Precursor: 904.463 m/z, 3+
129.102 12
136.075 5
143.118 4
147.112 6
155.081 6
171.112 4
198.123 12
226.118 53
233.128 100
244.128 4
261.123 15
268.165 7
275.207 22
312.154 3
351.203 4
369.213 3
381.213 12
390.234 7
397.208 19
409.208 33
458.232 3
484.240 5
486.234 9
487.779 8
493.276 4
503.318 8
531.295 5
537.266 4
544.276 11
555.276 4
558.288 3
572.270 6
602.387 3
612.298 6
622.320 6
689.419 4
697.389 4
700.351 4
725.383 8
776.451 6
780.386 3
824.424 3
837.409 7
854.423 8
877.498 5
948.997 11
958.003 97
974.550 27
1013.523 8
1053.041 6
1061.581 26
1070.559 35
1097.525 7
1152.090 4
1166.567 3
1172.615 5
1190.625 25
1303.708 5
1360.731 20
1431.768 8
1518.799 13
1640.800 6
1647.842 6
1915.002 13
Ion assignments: 233.128 internal PY-CO | 958.003 y19++ | 226.118 internal PQ | 1070.559 y21++ | 409.208 b4 | 974.550 y9 | 1061.581 y10 | 1190.625 y11 | 275.207 y2 | 1360.731 y13 | 397.208 internal PGLE | 261.123 internal PY | 1915.002 y19 | 1518.799 y15 | 198.123 internal PQ-CO | 129.102 y1-H2O | 381.213 a4 | 544.276 a5 | 948.997 y19-H2O++ | 486.234 internal PYPQ | 1431.768 y14 | 503.318 y4 | 1013.523 y20-NH3++ | 487.779 y9++ | 268.165 internal PGL | 390.234 y3 | 147.112 y1 | 622.320 internal PQPGLE | 776.451 y7 | 155.081 internal PG | 1647.842 y16 | 572.270 b5 | 1303.708 y12 | 1172.615 y11-H2O | 136.075 immonium Y | 531.295 y10++ | 877.498 y8 | 484.240 internal PGLES | 555.276 internal PGLESA | 143.118 internal GL-CO | 689.419 y6 | 493.276 internal PQPGL | 244.128 internal DK | 1152.090 y22++ | 171.112 internal GL | 602.387 y5 | 824.424 y16++ | 312.154 b3
Sequence: (-17.03)-QSLPYPQPGLESAGIESPTSSVLDKK
How sure: very high
Not ruled out: none
Source protein: Volume-regulated anion channel subunit LRRC8B (LRRC8B, Q6P9F7) | Organism: Homo sapiens | Order not shown by the fragments: Q1-L3, P6-Q7, P8-L10

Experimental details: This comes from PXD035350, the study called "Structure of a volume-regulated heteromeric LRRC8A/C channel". The study's record names Homo sapiens and Mus musculus. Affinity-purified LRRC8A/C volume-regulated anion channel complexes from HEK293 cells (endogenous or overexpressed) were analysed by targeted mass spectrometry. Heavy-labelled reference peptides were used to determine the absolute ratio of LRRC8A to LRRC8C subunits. Digestion: trypsin. The measurements were made on Orbitrap Exploris 480.